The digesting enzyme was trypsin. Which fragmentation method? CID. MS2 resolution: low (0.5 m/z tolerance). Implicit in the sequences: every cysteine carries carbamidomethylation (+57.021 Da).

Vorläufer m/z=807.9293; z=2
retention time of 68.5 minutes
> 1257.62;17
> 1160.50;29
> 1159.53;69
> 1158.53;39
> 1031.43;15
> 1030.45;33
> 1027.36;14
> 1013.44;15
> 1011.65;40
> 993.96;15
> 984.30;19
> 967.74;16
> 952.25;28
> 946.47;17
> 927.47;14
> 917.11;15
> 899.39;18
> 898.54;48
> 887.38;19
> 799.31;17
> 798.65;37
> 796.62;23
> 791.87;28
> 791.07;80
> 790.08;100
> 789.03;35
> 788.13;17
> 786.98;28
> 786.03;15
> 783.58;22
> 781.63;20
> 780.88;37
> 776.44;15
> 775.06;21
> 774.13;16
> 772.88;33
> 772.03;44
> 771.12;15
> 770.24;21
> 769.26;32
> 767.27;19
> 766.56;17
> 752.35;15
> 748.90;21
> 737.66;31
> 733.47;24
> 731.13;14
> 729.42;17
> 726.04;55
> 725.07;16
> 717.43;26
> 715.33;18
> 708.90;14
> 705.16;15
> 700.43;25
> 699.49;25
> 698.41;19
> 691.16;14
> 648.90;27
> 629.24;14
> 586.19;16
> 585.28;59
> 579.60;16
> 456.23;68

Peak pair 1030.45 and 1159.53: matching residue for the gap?
It works out to 129.08, which fits glutamate (E) (residue mass 129.04).

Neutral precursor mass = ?
By the relation M = (m/z − 1.00728) × 2, M is 1613.844 Da.

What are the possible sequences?
GNSVVM(+15.99)IEALEPIAR 99%

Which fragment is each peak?
456.23,y4
585.28,y5
698.41,y6
717.43,b7
752.35,y7-NH3
769.26,y7
770.24,y7 M+1
798.65,precursor-H2O++
898.54,y8
1011.65,y9
1013.44,b10-NH3
1030.45,b10
1031.43,b10 M+1
1158.53,y10
1159.53,b11
1160.50,b11 M+1
1257.62,y11

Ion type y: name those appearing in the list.
y4, y5, y6, y7, y8, y9, y10 and y11.